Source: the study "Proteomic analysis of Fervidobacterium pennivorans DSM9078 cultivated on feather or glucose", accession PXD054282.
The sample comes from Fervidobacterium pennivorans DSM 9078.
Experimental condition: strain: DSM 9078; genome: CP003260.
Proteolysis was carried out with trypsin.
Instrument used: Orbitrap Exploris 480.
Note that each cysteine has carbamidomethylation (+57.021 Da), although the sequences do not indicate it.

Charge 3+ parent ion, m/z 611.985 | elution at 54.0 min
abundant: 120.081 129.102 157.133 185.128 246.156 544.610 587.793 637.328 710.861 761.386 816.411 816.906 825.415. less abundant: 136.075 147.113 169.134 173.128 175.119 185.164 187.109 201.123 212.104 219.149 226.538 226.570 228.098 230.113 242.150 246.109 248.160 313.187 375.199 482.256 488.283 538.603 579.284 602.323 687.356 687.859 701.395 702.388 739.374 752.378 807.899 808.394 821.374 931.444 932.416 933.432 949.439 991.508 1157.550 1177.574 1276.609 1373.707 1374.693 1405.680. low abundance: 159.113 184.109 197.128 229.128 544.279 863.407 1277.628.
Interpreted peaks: y1 175.119, y2 246.156, y3 375.199, y4 488.283, y5 602.323, y6 701.395, y8 931.444, y9^2 544.279, y10^2 587.793, y11^2 637.328, y12^2 710.861, y13^2 761.386, y14^2 825.415, b2 185.128, b3 313.187, y2-NH3 229.128, y10-NH3 1157.550, y10-NH3^2 579.284, y13-H2O^2 752.378, y14-NH3^2 816.906, a2 157.133, internal VS-CO 159.113, internal VS 187.109, internal QT-H2O 212.104, internal QT 230.113, internal LQ 242.150, imm F 120.081
Best candidate: ALQTFVSRDDVNIEAR 99%
Molecular formula: C78H128N24O27 | Calculated mass: 1832.9381 Da | Cleavages seen: 13 of 15 | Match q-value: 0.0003 | Source protein: Ribosome-associated protein Y (PSrp-1) (Ferpe_0644, H9UB80) | Protein positions: 30-45 | Precursor neutral mass: 1832.933 Da